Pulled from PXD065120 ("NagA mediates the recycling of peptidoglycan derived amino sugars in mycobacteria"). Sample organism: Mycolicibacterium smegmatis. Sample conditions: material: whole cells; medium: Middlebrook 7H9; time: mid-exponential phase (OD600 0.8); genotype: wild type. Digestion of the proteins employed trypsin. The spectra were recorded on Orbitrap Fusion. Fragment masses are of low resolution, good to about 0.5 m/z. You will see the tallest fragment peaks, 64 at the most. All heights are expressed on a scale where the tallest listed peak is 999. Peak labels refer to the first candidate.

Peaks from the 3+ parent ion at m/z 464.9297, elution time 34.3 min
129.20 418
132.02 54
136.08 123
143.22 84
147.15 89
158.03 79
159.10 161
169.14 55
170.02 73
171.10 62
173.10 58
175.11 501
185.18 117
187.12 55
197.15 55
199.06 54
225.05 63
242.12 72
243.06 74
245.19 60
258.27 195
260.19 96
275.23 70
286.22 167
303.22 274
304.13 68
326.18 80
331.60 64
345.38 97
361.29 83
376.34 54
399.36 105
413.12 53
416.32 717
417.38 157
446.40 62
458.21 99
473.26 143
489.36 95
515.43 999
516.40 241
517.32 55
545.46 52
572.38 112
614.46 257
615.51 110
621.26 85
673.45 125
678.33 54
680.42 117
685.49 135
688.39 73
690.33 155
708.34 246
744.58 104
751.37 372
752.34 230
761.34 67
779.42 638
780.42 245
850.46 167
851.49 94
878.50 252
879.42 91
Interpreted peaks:
mz,ion
136.08,immonium Y
158.03,y1-NH3
159.10,immonium W
175.11,y1
258.27,y4^2 or y7^3
286.22,y2-NH3
303.22,y2
326.18,b2-NH3
416.32,y3
417.38,y3 M+1
458.21,b3
489.36,b8^2
515.43,y4
516.40,y4 M+1
614.46,y5
615.51,y5 M+1
621.26,b4
685.49,y6
690.33,b5-H2O
708.34,b5
761.34,b6-H2O
779.42,b6
780.42,b6 M+1
878.50,b7
879.42,b7 M+1
Ranking:
  WRDYSAVVIKR [near certain]
Mods: none
Molecular formula: C64H101N19O16
Theoretical neutral mass: 1391.7674 Da
Error: -0.1 ppm
Explained intensity: 61%
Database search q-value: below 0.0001
Protein: PgPepO oligopeptidase Metallo peptidase MEROPS family M13 (MSMEI_0227, I7FCS2)
Neutral mass: 1391.767 Da
Order not shown by the fragments: W1-D3